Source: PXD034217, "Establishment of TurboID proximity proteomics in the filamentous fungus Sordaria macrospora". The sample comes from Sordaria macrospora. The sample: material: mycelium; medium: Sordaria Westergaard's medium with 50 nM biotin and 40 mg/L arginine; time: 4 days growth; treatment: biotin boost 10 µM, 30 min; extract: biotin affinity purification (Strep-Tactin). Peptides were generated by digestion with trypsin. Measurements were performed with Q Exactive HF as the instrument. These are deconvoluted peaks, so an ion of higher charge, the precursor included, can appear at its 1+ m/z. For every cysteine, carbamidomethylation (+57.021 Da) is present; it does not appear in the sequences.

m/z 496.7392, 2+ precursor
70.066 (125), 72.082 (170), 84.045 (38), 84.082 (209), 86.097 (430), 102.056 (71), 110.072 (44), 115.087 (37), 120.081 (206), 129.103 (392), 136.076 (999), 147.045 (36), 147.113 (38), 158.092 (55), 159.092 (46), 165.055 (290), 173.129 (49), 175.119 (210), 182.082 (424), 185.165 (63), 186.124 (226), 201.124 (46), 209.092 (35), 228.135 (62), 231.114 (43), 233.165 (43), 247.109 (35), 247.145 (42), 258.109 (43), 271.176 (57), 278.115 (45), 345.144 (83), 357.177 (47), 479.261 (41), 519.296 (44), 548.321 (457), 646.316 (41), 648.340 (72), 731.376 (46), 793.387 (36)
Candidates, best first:
1. KYNLEYY (prob. 90%)
PTMs: none
Chemical formula: C48H65N9O14
Mass error: -1.3 ppm
Intensity explained: 45%
Source protein: Pyruvate carboxylase (SMACR_05967, A0A8S8ZUM7)
Species: Sordaria macrospora
Observed mass: 991.464 Da
Cleavage: one end was not made by the enzyme
Ion assignments: 136.076 (imm Y), 86.097 (imm L/I), 182.082 (y1), 84.082 (imm K-NH3), 345.144 (y2), 648.340 (b5), 102.056 (imm E), 357.177 (internal NLE), 519.296 (b4), 84.045 (imm E-H2O), 793.387 (b6-H2O)